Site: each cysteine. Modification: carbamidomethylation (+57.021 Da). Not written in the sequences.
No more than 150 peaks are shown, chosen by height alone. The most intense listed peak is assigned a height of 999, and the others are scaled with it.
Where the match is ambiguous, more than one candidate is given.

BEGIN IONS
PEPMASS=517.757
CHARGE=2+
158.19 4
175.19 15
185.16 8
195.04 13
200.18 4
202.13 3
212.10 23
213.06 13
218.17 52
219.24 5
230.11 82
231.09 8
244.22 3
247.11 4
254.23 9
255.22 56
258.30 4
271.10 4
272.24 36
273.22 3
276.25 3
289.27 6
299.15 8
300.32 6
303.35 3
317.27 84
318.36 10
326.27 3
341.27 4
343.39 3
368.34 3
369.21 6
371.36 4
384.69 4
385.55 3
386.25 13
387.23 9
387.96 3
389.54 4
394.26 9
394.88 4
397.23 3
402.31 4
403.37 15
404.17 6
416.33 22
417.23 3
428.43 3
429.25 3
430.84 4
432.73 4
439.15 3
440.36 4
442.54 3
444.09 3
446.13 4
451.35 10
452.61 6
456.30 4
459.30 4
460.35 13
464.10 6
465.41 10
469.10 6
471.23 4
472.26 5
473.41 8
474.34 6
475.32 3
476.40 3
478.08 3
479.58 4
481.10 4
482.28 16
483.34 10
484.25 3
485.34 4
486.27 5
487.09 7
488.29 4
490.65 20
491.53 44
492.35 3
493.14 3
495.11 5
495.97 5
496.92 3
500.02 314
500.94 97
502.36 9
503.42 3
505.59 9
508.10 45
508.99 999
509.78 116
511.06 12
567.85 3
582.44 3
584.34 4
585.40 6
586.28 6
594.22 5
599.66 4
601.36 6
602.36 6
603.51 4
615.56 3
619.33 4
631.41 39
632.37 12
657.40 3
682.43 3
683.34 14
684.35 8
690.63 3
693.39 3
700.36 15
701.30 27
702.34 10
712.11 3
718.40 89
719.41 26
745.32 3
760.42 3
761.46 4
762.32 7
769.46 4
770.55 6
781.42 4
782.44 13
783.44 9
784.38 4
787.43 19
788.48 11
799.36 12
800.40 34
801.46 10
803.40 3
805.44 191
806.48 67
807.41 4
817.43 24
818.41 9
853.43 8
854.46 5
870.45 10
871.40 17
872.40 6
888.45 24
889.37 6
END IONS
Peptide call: DNSSNTVVAK
Estimated confidence: 99%
Mods: none
Chemical formula: C41H71N13O18
Explained intensity: 56%
Backbone bonds with an ion: 7 of 9
Residues whose order the peaks leave open: D1-N2, N5-T6
Matched peaks: 212.10 b(2)-H2O, 218.17 y(2), 230.11 b(2), 317.27 y(3), 416.33 y(4), 417.23 y(4) 13C, 508.99 parent-H2O++, 631.41 y(6), 632.37 y(6) 13C, 701.30 b(7)-NH3, 702.34 b(7)-NH3 13C, 718.40 y(7), 719.41 y(7) 13C, 800.40 b(8)-NH3, 801.46 b(8)-NH3 13C, 805.44 y(8), 806.48 y(8) 13C, 817.43 b(8), 818.41 b(8) 13C, 888.45 b(9), 889.37 b(9) 13C

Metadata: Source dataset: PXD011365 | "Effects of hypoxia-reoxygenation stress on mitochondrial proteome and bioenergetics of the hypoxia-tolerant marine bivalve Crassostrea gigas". Organism of origin: Magallana gigas. The sample: material: gill mitochondria; extract: phosphoprotein-enriched mitochondrial proteins. The protease used was trypsin. MS2 resolution: low (0.5 m/z tolerance).